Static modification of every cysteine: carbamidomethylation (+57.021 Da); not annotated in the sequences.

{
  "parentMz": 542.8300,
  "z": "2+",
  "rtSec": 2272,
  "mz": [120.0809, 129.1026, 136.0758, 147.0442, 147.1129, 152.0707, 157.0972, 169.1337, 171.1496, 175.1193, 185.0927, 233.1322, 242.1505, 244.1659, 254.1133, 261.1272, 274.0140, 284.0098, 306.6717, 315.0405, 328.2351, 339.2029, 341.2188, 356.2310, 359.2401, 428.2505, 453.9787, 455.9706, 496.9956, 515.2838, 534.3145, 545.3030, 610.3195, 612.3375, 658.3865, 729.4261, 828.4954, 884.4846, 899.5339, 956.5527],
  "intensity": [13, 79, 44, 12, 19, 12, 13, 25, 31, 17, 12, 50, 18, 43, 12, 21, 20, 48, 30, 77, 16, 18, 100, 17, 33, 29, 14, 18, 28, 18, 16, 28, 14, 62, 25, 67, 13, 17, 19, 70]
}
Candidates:
* KGAVAIADAIR (confidence 99%)
Mods: none; Molecular formula: C47H85N15O14; Monoisotopic mass: 1083.6400 Da; Precursor mass error: +5.0 ppm; Cleavages seen: 8 of 10; Neutral mass: 1083.645 Da; Residues whose order the peaks leave open: A7-D8, A9-I10
Peak assignments:
175.1193  y1
242.1505  int. AVA
328.2351  a4
339.2029  b4-17
356.2310  b4
359.2401  y3
534.3145  precursor-17^2+
545.3030  y5
658.3865  y6
729.4261  y7
828.4954  y8
899.5339  y9
956.5527  y10

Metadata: The sample analysed here came from Homo sapiens. Note that fragmentation was by HCD.